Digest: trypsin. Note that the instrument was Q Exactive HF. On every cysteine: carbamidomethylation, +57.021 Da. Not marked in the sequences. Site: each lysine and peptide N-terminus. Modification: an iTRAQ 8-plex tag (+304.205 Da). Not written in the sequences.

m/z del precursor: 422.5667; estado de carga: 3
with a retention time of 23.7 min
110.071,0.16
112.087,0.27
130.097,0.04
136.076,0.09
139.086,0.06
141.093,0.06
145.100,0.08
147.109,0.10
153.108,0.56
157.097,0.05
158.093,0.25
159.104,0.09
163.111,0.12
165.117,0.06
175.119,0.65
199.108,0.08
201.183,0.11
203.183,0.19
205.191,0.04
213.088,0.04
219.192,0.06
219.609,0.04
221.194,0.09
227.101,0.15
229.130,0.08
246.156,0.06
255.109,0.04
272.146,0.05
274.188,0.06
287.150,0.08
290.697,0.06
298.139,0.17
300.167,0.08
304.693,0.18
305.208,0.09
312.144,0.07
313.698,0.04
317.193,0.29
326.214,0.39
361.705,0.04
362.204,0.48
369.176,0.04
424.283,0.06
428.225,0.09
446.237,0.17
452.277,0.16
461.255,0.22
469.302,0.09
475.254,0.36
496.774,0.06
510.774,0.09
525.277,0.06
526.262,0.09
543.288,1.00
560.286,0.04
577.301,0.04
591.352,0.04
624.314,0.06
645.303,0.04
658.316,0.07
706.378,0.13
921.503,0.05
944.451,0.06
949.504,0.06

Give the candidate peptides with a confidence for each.
FRDPEAAR (99%)

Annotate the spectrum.
112.087: immonium R-17
158.093: y1-17
175.119: y1
199.108: internal PE-28
213.088: internal DP
227.101: internal PE
229.130: y2-17
246.156: y2
272.146: y5^2+
298.139: internal PEA
300.167: y3-17
304.693: b2^2+
317.193: y3
362.204: b3^2+
369.176: internal PEAA
424.283: a1
428.225: y4-18
446.237: y4
452.277: b1
475.254: b5^2+
510.774: b6^2+
525.277: y5-18
526.262: y5-17
543.288: y5
591.352: b2-17
658.316: y6
706.378: b3-17
921.503: a5
949.504: b5

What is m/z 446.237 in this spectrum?
Peak at m/z 446.237, assigned y4: the last 4 residues (EAAR), charge 1+.